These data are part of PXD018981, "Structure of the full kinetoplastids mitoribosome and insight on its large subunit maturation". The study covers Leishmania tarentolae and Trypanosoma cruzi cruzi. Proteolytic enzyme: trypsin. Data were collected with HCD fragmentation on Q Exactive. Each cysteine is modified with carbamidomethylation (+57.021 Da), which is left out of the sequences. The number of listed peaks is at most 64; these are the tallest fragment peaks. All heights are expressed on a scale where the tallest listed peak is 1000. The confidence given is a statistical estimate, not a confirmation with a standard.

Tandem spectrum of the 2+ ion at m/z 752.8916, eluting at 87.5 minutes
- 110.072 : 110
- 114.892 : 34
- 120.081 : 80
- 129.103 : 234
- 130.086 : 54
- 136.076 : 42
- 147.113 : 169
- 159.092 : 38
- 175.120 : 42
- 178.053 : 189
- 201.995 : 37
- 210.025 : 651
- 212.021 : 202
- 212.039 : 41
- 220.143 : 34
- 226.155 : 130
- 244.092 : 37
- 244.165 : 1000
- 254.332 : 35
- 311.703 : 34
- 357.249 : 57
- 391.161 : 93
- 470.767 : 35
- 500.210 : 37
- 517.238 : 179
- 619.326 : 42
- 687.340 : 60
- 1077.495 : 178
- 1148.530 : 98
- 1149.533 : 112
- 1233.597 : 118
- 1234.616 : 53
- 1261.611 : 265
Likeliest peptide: RASSN[+0.9840]GIFGADALPK
ID confidence: 0.85
Could also be: other (0.15)
Formula: C65H105N19O22
Precursor error: +0.3 ppm
Share of listed intensity explained: 62%
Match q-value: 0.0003
Protein match: Uncharacterized protein (LtaPh_3408100, A0A640KRK2)
Position in protein: 121-135
Organism: Leishmania tarentolae
Measured neutral mass: 1503.769 Da
Fragment matches: 147.113 y1, 244.165 y2, 357.249 y3, 517.238 b5, 687.340 b7, 1077.495 b11, 1148.530 b12, 1261.611 b13, 129.103 y1-H2O, 130.086 y1-NH3, 226.155 y2-H2O, 500.210 b5-NH3, 244.092 internal GAD, 391.161 internal FGAD, 120.081 imm(F), 1149.533 b12 isotope